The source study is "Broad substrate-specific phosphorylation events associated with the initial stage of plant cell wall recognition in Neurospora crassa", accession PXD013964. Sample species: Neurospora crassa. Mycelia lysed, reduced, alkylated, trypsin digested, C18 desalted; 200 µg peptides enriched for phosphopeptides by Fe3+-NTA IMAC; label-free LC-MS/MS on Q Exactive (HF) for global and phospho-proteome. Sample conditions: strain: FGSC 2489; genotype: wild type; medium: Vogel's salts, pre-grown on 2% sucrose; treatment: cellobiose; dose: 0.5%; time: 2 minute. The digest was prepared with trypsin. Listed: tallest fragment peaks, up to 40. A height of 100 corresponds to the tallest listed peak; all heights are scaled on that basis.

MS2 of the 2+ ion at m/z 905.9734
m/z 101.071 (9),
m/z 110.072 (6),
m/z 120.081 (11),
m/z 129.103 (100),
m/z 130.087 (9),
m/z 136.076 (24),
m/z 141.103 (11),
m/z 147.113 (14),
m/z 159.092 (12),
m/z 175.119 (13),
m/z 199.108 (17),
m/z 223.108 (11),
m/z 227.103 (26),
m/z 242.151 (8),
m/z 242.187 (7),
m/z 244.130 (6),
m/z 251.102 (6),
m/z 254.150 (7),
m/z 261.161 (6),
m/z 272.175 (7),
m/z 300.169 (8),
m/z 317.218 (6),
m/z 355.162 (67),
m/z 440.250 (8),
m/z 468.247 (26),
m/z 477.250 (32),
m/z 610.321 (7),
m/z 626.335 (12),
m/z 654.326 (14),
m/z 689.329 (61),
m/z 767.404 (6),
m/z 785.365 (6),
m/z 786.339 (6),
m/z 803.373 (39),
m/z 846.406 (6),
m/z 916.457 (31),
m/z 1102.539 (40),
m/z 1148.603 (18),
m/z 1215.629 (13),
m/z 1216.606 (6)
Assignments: 147.113 = y1, 317.218 = y3, 477.250 = y4, 689.329 = y6, 803.373 = y7, 916.457 = y8, 1102.539 = y9, 1215.629 = y10, 242.187 = b2, 129.103 = y1-18, 130.087 = y1-17, 785.365 = y7-18, 786.339 = y7-17, 355.162 = int(PEQ), 468.247 = int(PEQL), 654.326 = int(PEQLW), 101.071 = Imm-Q, 159.092 = Imm-W
Call: LKPEQLWINPDC[Carbamidomethyl]GLK
Certainty: near certain, 99%
Monoisotopic mass: 1809.9447 Da
Mass error: -6.9 ppm
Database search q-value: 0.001
Protein's organism: Neurospora crassa
Measured neutral mass: 1809.932 Da
Order not fixed by the main ion series: L1-K2, P3-Q5, P10-D11, G13-L14